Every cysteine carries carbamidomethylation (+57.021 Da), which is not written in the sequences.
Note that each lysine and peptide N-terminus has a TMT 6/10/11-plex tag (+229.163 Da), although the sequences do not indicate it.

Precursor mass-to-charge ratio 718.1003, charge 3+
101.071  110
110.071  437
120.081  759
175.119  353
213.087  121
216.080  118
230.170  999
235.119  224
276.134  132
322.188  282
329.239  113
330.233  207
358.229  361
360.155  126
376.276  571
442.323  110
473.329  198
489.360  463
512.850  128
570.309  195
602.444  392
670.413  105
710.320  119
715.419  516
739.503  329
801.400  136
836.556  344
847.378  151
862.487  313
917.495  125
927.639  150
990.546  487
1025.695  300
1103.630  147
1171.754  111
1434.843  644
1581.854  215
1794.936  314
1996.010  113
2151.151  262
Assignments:
- 376.276: y1+
- 489.360: y2+
- 602.444: y3+
- 739.503: y4+
- 836.556: y5+
- 329.239: b1+
- 442.323: b2+
- 715.419: b5+
- 862.487: b6+
- 990.546: b7+
- 1103.630: b8+
- 235.119: internal PH
- 276.134: internal FQ
- 101.071: imm Q
- 110.071: imm H
- 120.081: imm F
- 230.170: whole tag
Peptide call: VLSGEFQIVNPHLLK [99%]
PTMs: only the fixed ones | Chemical formula: C95[13C]8H168N22[15N]2O25 | Theoretical neutral mass: 2151.2822 Da | Explained intensity: 57% | From protein: Ribonucleoside-diphosphate reductase large subunit (RRM1, P23921) | Position in protein: 629-643 | Precursor neutral mass: 2151.279 Da | Residues the ladder does not order: S3-E5, V9-N10

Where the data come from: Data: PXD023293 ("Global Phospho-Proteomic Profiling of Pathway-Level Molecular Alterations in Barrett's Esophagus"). The biological source of the sample is Homo sapiens. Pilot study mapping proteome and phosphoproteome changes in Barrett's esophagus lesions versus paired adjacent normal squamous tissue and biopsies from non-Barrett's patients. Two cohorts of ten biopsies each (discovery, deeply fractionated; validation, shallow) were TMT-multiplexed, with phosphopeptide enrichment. Conditions of this sample: material: esophageal biopsy; multiplexed: Barrett's esophagus, paired adjacent normal and non-Barrett's control biopsies. Proteolysis: trypsin. The instrument was Q Exactive HF-X. Fragment peaks have been charge-reduced to 1+ wherever their charge could be determined.